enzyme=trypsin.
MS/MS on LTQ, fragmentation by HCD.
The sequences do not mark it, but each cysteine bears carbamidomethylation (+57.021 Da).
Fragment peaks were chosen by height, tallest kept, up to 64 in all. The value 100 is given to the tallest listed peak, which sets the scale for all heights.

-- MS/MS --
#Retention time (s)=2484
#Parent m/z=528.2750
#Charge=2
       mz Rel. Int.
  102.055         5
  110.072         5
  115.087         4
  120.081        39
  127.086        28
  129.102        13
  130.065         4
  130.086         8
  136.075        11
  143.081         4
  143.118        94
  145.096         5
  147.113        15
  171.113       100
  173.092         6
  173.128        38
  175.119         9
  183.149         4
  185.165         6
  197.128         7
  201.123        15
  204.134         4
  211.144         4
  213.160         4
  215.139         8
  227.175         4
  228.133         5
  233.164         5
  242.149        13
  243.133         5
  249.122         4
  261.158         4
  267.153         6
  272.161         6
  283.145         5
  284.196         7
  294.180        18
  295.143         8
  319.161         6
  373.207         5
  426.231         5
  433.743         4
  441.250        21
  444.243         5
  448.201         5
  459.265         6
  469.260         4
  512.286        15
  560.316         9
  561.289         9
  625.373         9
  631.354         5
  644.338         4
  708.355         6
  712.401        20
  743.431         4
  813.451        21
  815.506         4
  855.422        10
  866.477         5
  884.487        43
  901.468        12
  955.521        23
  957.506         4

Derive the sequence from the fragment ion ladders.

The neutral mass calculated from the precursor m/z 528.2750 and charge 2+ is 1054.535 Da.

In the y series, reading runs from the C-terminus and begins at water plus a proton (19.018):
y1 147.113: +128.095 = K
y2 204.134: +57.021 = G
y3 319.161: +115.027 = D
y4 448.201: +129.040 = E
y5 561.289: +113.088 = L/I
y6 708.355: +147.066 = F
y7 855.422: +147.067 = F
From: last y ion; to: whole peptide (MH+); difference: 200.12 = tentatively L/I + S, or T + V, order unknown

Result: [200.12 Da]FFLEDGK, incomplete where a mass is shown. L is written for L/I.

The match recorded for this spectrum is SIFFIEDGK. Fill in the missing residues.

Gap 200.12 -> SI (200.116)
Calculated mass 1054.534 Da; observed 1054.535 Da.

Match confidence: high, 99%
Peaks accounted for:
- imm E, 102.055
- imm F, 120.081
- y1-H2O, 129.102
- y1-NH3, 130.086
- y1, 147.113
- a2, 173.128
- b2, 201.123
- y2, 204.134
- y3, 319.161
- y4, 448.201
- y5, 561.289
- y6, 708.355
- y7, 855.422
Apparently also in the isolation window: VAATSLAFFK (2+, m/z 527.80): b2 171.113, b3 242.149, y2 294.180, y3 441.250, y4 512.286, y5 625.373, y6 712.401, y7 813.451, y8 884.487, y9 955.521